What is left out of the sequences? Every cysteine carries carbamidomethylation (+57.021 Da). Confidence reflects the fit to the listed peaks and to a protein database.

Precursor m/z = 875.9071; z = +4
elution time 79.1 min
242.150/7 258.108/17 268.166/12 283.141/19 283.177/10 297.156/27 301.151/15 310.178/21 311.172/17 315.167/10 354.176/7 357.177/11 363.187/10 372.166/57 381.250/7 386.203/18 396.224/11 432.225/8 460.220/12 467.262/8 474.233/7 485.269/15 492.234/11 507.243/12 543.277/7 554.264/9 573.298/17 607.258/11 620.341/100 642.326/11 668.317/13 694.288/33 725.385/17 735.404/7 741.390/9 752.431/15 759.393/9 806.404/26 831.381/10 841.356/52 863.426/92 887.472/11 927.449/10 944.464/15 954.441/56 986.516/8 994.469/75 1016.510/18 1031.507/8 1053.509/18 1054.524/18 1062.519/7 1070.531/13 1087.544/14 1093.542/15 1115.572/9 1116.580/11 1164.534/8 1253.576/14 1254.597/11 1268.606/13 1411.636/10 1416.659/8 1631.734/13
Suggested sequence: NAWPQAYLSVQEVIDCSGAGTCVMGGEPGGVYK (0.90)
Molecular formula: C151H230N40O50S3
Monoisotopic mass: 3499.5847 Da
Precursor error: +4.2 ppm
Matched intensity: 49%
Order not fixed by the main ion series: N1-W3, P4-A6, V10-A19, G20-T21, G26-E27, P28-V31, Y32-K33
Interpreted peaks:
mz,ion
258.11,int QE
297.16,int PQA
310.18,y_2
311.17,int PGGV
315.17,int SVQ
357.18,int VQE
372.17,b_3
432.23,y_9 2+
460.22,int PQAY
474.23,int PGGVY
620.34,y_6
668.32,b_6
806.40,y_8
831.38,b_7
863.43,y_9
927.45,b_8-NH3
944.46,b_8
994.47,y_10
1031.51,b_9
1093.54,y_11
1253.58,y_12
1411.64,y_14

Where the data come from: Proteins were subjected to digestion with trypsin. Fragment ions were generated by HCD.